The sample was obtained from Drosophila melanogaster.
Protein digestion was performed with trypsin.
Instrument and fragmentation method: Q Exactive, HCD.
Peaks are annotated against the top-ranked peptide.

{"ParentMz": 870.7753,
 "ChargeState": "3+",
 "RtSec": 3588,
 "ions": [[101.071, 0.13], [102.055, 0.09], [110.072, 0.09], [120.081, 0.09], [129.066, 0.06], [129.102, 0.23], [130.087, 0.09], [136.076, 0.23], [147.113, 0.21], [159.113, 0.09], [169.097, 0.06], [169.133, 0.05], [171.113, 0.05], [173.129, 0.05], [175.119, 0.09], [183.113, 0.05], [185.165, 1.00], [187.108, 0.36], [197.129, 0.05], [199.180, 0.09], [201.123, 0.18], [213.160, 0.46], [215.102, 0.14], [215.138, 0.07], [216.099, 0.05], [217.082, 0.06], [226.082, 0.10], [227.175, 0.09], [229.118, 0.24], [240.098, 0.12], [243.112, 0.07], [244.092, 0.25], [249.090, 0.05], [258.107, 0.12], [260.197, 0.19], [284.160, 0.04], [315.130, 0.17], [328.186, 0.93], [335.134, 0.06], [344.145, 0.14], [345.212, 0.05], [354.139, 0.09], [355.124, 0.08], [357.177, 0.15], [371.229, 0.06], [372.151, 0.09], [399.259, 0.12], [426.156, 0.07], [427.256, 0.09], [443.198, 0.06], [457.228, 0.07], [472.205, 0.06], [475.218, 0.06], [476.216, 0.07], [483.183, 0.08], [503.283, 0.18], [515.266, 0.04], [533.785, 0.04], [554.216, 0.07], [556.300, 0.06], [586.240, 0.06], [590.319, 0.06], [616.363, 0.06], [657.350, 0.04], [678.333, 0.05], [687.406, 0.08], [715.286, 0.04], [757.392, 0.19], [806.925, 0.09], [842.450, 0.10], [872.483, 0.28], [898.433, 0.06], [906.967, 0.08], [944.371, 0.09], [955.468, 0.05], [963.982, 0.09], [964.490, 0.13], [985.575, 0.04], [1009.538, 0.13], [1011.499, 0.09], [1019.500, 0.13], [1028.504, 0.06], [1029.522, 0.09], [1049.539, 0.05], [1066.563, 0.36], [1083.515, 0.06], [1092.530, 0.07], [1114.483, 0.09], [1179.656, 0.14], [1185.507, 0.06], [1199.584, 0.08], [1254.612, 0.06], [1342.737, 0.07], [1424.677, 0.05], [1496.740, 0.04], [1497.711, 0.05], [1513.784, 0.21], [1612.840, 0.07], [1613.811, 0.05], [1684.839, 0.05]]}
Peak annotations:
147.11: y1 +K
260.20: y2 +L
503.28: y4 +NE
616.36: y5 +I
687.41: y6 +A
872.48: y8 +GQ
1009.54: y9 +H
1066.56: y10 +G
533.79: y10 2+
1179.66: y11 +I
1513.78: y14 +GNY
757.39: y14 2+
1612.84: y15 +V
806.93: y15 2+
842.45: y16 2+ +A
906.97: y17 2+ +E
963.98: y18 2+ +N
1092.53: y20 2+ +EQ
1199.58: y22 2+ +DV
213.16: b2 +VI
328.19: b3 +D
427.26: b4 +V
556.30: b5 +E
898.43: b17 2+
129.10: y1-H2O
130.09: y1-NH3
371.23: y3-H2O
1049.54: y10-NH3
1496.74: y14-NH3
955.47: y18-NH3 2+
1019.50: y19-NH3 2+
185.17: a2
399.26: a4
171.11: int. AV
187.11: int. DV-CO
201.12: int. ID-CO
215.10: int. DV
216.10: int. NE-CO
226.08: int. NE-H2O
229.12: int. ID
240.10: int. EQ-H2O
244.09: int. NE
258.11: int. EQ
315.13: int. NEA
335.13: int. GNY
344.15: int. DVE
354.14: int. EQN-H2O
357.18: int. VEQ
372.15: int. EQN
457.23: int. IDVE
472.21: int. DVEQ
101.07: imm(Q)
102.06: imm(E)
110.07: imm(H)
136.08: imm(Y)
964.49: y18 2+ 13C
Proposed peptide: VIDVEQNEAVGNYIGHGQAINELK
ID confidence: 99%
Competing matches: -
Modifications: none
Monoisotopic mass: 2609.3085 Da
Protein: Polycomb protein esc (esc, Q24338)
Protein positions: 154-177
Precursor neutral mass: 2609.304 Da
Order not fixed by the main ion series: V1-I2, G11-Y13, N21-E22